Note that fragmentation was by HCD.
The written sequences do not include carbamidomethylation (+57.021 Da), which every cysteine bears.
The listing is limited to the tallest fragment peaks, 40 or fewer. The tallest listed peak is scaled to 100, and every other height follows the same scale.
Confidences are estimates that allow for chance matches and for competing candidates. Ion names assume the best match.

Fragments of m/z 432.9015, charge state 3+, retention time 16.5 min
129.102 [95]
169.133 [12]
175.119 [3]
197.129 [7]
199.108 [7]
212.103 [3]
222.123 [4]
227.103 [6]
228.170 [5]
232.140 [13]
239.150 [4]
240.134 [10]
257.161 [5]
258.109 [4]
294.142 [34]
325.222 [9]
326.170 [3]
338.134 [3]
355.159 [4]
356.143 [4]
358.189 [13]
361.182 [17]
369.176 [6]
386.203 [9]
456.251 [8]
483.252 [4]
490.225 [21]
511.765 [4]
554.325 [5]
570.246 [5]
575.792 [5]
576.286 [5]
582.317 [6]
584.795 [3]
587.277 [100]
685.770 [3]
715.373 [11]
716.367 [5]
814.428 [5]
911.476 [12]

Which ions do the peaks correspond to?
175.119 -> y1 +R, 232.140 -> y2 +G, 361.182 -> y3 +E, 490.225 -> y4 +E, 587.277 -> y5 +P, 294.142 -> y5²⁺, 715.373 -> y6 +K, 358.189 -> y6²⁺, 456.251 -> y8²⁺ +PV, 584.795 -> y10²⁺ +QE, 257.161 -> b2 +KQ, 386.203 -> b3 +E, 483.252 -> b4 +P, 570.246 -> y5-NH3, 511.765 -> y9-H2O²⁺, 575.792 -> y10-H2O²⁺, 576.286 -> y10-NH3²⁺, 239.150 -> b2-H2O, 240.134 -> b2-NH3, 369.176 -> b3-NH3, 169.133 -> int PV-CO, 197.129 -> int PV, 199.108 -> int EP-CO, 227.103 -> int EP, 228.170 -> int VK, 258.109 -> int QE, 325.222 -> int PVK, 326.170 -> int EPV, 338.134 -> int PEE-H2O, 355.159 -> int QEP, 356.143 -> int PEE

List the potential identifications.
KQEPVKPEEGR
Match probability: 99%

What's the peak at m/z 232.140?
It is y2 at m/z 232.140: the last 2 residues (GR), charge 1+.

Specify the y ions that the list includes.
y1, y2, y3, y4, y5, y6, y8 and y10.

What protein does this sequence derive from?
Transforming protein RhoA (RHOA, P61586), residues 135 to 145.